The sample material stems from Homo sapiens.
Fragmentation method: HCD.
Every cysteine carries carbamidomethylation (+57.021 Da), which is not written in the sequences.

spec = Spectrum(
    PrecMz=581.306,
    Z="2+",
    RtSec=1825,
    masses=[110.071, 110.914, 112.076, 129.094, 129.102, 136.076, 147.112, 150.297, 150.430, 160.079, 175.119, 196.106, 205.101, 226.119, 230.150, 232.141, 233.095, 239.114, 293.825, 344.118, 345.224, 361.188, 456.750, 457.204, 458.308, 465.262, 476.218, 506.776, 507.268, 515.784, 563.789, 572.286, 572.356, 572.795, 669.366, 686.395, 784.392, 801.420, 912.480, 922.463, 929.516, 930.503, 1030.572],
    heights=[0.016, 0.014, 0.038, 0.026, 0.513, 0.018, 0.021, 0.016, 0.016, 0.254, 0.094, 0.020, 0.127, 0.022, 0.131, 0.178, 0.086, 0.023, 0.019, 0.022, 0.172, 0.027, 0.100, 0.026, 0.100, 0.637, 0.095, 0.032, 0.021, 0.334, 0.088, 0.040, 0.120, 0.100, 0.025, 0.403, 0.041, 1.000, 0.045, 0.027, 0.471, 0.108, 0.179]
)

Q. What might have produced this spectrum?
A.
1. MTKDNNLLGR	99%

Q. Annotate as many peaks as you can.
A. 175.119: y1, 232.141: y2, 345.224: y3, 458.308: y4, 572.356: y5, 686.395: y6, 801.420: y7, 929.516: y8, 465.262: y8²⁺, 1030.572: y9, 515.784: y9²⁺, 233.095: b2, 361.188: b3, 476.218: b4, 669.366: y6-NH3, 784.392: y7-NH3, 456.750: y8-NH3²⁺, 506.776: y9-H2O²⁺, 507.268: y9-NH3²⁺, 205.101: a2, 572.795: p-NH3²⁺, 230.150: internal TK, 344.118: internal DNN, 457.204: internal DNNL

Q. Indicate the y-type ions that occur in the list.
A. y1, y2, y3, y4, y5, y6, y7, y8 and y9.

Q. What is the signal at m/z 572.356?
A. The annotation at m/z 572.356 is y5, which stands for the last 5 residues (NLLGR), charge 1+.